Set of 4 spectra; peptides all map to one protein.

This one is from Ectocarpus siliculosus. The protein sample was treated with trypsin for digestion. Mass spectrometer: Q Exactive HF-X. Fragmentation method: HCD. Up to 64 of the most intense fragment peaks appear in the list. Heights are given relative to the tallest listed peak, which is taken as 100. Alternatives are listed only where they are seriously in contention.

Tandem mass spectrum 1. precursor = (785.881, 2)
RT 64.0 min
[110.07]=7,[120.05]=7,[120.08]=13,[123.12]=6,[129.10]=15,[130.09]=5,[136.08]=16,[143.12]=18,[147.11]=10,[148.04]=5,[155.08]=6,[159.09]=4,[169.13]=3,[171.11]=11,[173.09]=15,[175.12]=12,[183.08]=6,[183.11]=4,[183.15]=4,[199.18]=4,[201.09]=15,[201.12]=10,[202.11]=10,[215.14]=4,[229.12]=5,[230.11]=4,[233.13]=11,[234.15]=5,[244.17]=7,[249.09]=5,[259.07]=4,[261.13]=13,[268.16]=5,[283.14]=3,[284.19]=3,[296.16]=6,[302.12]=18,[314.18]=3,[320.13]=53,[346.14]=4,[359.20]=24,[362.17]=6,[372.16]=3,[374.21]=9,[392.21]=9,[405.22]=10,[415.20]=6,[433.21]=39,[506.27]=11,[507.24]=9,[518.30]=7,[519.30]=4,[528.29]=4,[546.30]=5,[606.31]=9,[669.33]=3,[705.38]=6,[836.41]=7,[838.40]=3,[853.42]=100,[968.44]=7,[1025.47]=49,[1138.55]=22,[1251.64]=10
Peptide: ATM[+15.9949]LIGDPSYFPSR
Chance of being right: 0.99
Lower-ranked matches: none close
Ion assignments:
175.12  y1+
359.20  y3+
506.27  y4+
669.33  y5+
853.42  y7+
968.44  y8+
1025.47  y9+
1138.55  y10+
1251.64  y11+
173.09  b2+
320.13  b3+
433.21  b4+
546.30  b5+
155.08  b2-H2O+
302.12  b3-H2O+
415.20  b4-H2O+
528.29  b5-H2O+
405.22  a4+
518.30  a5+
143.12  int IG-CO
171.11  int IG
233.13  int M[+15.9949]L-CO
249.09  int TM[+15.9949]
261.13  int M[+15.9949]L
362.17  int TM[+15.9949]L
374.21  int M[+15.9949]LI
120.08  imm. F
136.08  imm. Y
Likely interfering peptide: EALMTTVHAM[+15.9949]TATQM[+15.9949]VVDGTSK/3 at m/z 785.37, with y1+ 147.11, b2+ 201.09, y2+ 234.15, y4+ 392.21, y5+ 507.24, y6+ 606.31, y7+ 705.38

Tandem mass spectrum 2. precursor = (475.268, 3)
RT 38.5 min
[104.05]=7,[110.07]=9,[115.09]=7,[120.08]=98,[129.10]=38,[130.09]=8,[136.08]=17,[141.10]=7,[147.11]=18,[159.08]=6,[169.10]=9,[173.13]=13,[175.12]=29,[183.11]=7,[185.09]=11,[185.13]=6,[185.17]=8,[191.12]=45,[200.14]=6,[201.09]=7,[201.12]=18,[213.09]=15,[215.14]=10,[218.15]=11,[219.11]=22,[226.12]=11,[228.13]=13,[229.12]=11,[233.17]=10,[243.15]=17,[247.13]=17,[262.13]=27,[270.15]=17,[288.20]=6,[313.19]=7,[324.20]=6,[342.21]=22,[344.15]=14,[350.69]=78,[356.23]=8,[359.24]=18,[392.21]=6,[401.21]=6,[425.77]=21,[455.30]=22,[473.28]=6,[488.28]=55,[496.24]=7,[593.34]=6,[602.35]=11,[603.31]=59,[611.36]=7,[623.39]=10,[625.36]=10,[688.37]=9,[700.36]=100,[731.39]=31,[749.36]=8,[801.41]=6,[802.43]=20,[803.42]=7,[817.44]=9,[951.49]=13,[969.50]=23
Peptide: INKVPATPDEALR
Chance of being right: 0.99
Lower-ranked matches: none close
Ion assignments:
175.12  y1+
288.20  y2+
359.24  y3+
488.28  y4+
603.31  y5+
700.36  y6+
350.69  y6++
801.41  y7+
401.21  y7++
969.50  y9+
228.13  b2+
356.23  b3+
455.30  b4+
623.39  b6+
342.21  y3-NH3+
392.21  y7-H2O++
951.49  y9-H2O+
200.14  a2+
141.10  int PA-CO
169.10  int PA
185.09  int PD-CO
185.13  int AL
201.09  int EA
213.09  int PD
243.15  int NK
270.15  int PAT

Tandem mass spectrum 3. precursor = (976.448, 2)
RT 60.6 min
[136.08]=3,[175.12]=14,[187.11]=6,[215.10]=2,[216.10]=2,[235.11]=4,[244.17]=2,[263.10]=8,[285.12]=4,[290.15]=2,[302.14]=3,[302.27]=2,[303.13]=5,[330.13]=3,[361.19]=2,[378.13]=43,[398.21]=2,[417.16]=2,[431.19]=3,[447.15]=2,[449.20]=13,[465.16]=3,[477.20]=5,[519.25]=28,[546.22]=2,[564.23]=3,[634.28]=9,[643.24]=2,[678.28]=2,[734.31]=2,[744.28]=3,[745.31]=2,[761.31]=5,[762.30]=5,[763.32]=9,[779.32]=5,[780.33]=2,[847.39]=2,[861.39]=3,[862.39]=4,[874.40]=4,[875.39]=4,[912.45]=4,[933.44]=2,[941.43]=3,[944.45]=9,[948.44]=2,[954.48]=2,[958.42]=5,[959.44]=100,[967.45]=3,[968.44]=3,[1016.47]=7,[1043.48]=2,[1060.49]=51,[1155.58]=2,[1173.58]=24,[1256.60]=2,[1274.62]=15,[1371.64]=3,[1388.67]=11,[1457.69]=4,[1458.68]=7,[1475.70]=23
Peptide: FDDVSNTLTPVEDGTADR
Chance of being right: 0.99
Lower-ranked matches: none close
Ion assignments:
175.12  y1+
290.15  y2+
361.19  y3+
519.25  y5+
634.28  y6+
763.32  y7+
862.39  y8+
959.44  y9+
1060.49  y10+
1173.58  y11+
1274.62  y12+
1388.67  y13+
1475.70  y14+
263.10  b2+
378.13  b3+
477.20  b4+
564.23  b5+
678.28  b6+
779.32  b7+
745.31  y7-H2O+
941.43  y9-H2O+
1256.60  y12-H2O+
1371.64  y13-NH3+
1457.69  y14-H2O+
1458.68  y14-NH3+
546.22  b5-H2O+
761.31  b7-H2O+
762.30  b7-NH3+
874.40  b8-H2O+
235.11  a2+
449.20  a4+
967.45  precursor-H2O++
187.11  int VS
215.10  int DV
216.10  int NT
285.12  int SNT-H2O
302.14  int DVS
303.13  int SNT
330.13  int DDV
417.16  int DDVS

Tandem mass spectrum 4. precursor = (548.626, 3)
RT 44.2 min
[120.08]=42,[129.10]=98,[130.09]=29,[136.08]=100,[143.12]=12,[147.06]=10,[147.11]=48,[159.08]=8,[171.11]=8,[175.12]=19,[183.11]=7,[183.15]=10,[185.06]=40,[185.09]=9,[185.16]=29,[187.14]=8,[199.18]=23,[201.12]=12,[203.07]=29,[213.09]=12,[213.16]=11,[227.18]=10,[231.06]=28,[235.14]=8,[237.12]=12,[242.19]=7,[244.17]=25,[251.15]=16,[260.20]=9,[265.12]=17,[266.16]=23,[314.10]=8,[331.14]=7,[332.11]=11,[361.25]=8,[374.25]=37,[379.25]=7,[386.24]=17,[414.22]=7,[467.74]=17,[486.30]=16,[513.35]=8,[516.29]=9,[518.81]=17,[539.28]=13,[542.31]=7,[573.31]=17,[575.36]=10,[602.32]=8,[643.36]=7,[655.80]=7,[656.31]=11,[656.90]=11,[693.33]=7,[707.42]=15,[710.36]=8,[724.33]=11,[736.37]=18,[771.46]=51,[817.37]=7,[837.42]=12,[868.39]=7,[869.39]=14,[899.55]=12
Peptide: DDTYLHKPALETIK
Chance of being right: 0.99
Lower-ranked matches: none close
Ion assignments:
147.11  y1+
260.20  y2+
361.25  y3+
771.46  y7+
386.24  y7++
899.55  y8+
518.81  y9++
575.36  y10++
707.42  y12++
231.06  b2+
332.11  b3+
129.10  y1-H2O+
130.09  y1-NH3+
242.19  y2-H2O+
314.10  b3-H2O+
203.07  a2+
379.25  int LHK
414.22  int YLH
542.31  int YLHK
136.08  imm. Y

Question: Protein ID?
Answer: Rab GDP dissociation inhibitor (GDIC1, D8LRP8).

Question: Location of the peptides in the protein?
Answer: INKVPATPDEALR (145-157), DDTYLHKPALETIK (223-236), ATMLIGDPSYFPSR (311-324), FDDVSNTLTPVEDGTADR (415-432).

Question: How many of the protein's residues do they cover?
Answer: 59 out of 477 residues (12%).